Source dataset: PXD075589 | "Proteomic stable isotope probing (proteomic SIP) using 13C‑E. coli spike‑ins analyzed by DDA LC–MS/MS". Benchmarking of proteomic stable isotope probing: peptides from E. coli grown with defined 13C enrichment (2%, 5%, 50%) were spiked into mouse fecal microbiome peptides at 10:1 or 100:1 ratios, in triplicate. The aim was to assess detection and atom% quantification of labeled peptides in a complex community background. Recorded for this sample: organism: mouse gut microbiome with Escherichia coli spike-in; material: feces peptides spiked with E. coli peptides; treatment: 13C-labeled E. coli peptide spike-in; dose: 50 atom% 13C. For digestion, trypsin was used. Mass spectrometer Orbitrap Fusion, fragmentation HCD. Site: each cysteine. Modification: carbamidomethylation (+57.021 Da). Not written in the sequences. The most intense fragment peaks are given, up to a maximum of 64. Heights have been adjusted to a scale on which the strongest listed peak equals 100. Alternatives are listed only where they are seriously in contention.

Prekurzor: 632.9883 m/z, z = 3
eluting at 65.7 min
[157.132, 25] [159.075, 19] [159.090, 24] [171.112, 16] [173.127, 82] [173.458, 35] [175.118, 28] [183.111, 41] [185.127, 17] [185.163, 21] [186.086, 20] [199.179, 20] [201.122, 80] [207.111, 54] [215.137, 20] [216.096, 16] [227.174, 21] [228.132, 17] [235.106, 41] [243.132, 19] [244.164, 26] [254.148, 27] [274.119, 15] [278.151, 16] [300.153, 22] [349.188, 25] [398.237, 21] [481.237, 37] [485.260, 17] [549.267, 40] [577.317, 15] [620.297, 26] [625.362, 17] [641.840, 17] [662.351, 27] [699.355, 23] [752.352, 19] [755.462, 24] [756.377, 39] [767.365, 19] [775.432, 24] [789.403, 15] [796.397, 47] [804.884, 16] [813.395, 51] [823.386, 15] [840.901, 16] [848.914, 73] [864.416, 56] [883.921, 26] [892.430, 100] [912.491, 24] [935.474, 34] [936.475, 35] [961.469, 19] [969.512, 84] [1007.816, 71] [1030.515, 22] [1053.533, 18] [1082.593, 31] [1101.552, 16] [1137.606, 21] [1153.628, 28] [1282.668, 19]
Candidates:
* ISANNDEAIGHLIAEAMK - almost certain
PTMs: none
Formula: C80H133N23O28S
Theoretical neutral mass: 1895.9411 Da
Mass error: +1.0 ppm
Backbone bonds with an ion: 15 of 17
Precursor neutral mass: 1895.943 Da
Order not shown by the fragments: A14-E15, M17-K18
Explained peaks:
[157.132, 25] [internal AI-28] [159.075, 19] [internal SA] [159.090, 24] [n/a] [171.112, 16] [internal IG] [173.127, 82] [a2] [173.458, 35] [n/a] [175.118, 28] [n/a] [183.111, 41] [b2-18] [185.127, 17] [internal AI] [185.163, 21] [n/a] [186.086, 20] [internal AN] [199.179, 20] [internal LI-28] [201.122, 80] [b2] [207.111, 54] [n/a] [215.137, 20] [n/a] [216.096, 16] [n/a] [227.174, 21] [internal LI] [228.132, 17] [n/a] [235.106, 41] [n/a] [243.132, 19] [n/a] [244.164, 26] [a3] [254.148, 27] [b3-18] [274.119, 15] [n/a] [278.151, 16] [y2] [300.153, 22] [n/a] [349.188, 25] [y3] [398.237, 21] [n/a] [481.237, 37] [n/a] [485.260, 17] [y9^2] [549.267, 40] [y5] [577.317, 15] [y11^2] [620.297, 26] [n/a] [625.362, 17] [n/a] [641.840, 17] [y12^2] [662.351, 27] [y6] [699.355, 23] [y13^2] [752.352, 19] [n/a] [755.462, 24] [n/a] [756.377, 39] [y14^2] [767.365, 19] [n/a] [775.432, 24] [y7] [789.403, 15] [n/a] [796.397, 47] [n/a] [804.884, 16] [y15-17^2] [813.395, 51] [y15^2] [823.386, 15] [n/a] [840.901, 16] [n/a] [848.914, 73] [y16^2] [864.416, 56] [n/a] [883.921, 26] [y17-17^2] [892.430, 100] [y17^2] [912.491, 24] [y8] [935.474, 34] [n/a] [936.475, 35] [n/a] [961.469, 19] [n/a] [969.512, 84] [y9] [1007.816, 71] [n/a] [1030.515, 22] [n/a] [1053.533, 18] [n/a] [1082.593, 31] [y10] [1101.552, 16] [n/a] [1137.606, 21] [n/a] [1153.628, 28] [y11] [1282.668, 19] [y12]